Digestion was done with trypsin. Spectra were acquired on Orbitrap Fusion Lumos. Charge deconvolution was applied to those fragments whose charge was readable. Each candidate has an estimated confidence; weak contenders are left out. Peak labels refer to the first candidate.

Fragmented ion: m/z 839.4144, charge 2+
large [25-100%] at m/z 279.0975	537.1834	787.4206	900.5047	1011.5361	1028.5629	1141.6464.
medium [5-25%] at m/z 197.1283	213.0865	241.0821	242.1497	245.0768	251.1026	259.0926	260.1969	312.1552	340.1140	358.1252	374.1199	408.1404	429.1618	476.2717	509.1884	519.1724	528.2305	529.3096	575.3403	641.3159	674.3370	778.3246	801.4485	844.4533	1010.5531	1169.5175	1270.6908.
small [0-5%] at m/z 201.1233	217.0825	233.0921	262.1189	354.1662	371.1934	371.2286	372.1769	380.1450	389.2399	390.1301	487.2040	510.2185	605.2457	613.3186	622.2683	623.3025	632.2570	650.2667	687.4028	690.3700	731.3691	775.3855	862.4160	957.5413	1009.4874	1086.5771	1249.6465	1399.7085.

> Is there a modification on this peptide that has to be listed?
No.

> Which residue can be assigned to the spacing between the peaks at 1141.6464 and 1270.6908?
A residue mass of 129.0426, that of glutamate (E), matches the observed gap of 129.0444.

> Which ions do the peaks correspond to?
260.1969 is y2 +LK, 389.2399 is y3 +E, 476.2717 is y4 +S, 575.3403 is y5 +V, 690.3700 is y6 +D, 787.4206 is y7 +P, 900.5047 is y8 +L, 1028.5629 is y9 +Q, 1141.6464 is y10 +I, 1270.6908 is y11 +E, 279.0975 is b2 +YD, 408.1404 is b3 +E, 537.1834 is b4 +E, 650.2667 is b5 +I, 778.3246 is b6 +Q, 371.2286 is y3-H2O, 1010.5531 is y9-H2O, 1011.5361 is y9-NH3, 390.1301 is b3-H2O, 519.1724 is b4-H2O, 632.2570 is b5-H2O, 251.1026 is a2, 380.1450 is a3, 509.1884 is a4, 622.2683 is a5, 213.0865 is internal PD, 217.0825 is internal SE, 241.0821 is internal EE-H2O, 242.1497 is internal IQ, 245.0768 is internal DE, 259.0926 is internal EE, 312.1552 is internal PDV, 354.1662 is internal EEI-H2O, 371.1934 is internal EIQ, 372.1769 is internal EEI, 374.1199 is internal DEE, 487.2040 is internal DEEI, 528.2305 is internal PDVSE, 641.3159 is internal PDVSEL

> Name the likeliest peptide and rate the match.
YDEEIQLPDVSELK - firm, 99%

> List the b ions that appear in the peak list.
b2, b3, b4, b5 and b6.

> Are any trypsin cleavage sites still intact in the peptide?
None.

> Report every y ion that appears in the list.
y2, y3, y4, y5, y6, y7, y8, y9, y10 and y11.

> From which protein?
Intermembrane lipid transfer protein VPS13 (VPS13, Q07878), residues 2724 to 2737.